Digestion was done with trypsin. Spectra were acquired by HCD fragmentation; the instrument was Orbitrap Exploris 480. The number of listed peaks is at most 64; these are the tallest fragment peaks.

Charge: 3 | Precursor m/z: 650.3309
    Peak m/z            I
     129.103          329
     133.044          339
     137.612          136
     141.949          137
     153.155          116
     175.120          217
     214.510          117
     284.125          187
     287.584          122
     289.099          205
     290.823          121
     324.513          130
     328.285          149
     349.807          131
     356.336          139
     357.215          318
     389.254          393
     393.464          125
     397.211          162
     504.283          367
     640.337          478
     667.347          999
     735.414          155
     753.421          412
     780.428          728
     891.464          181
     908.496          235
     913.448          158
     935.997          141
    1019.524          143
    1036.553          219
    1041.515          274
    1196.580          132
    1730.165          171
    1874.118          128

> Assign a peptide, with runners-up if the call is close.
KLDPGEIC(cam)QQLYDTIR (confidence 99%)

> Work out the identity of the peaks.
{"133.044": "Imm-C(cam)", "175.120": "y1", "284.125": "int. PGE", "289.099": "int. C(cam)Q", "357.215": "b3", "389.254": "y3", "397.211": "int. PGEI", "504.283": "y4", "640.337": "b6", "667.347": "y5", "735.414": "b7-H2O", "753.421": "b7", "780.428": "y6", "891.464": "y7-NH3", "908.496": "y7", "913.448": "b8", "1019.524": "y8-NH3", "1036.553": "y8", "1041.515": "b9", "1196.580": "y9"}

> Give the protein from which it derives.
Protein polybromo-1-like isoform X1 (LOC113494716, A0A7E5VKU4), residues 40 to 55 (shared; other genes: 1).

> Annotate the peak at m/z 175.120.
m/z 175.120 is labelled y1, which refers to the last residue (R), charge 1+.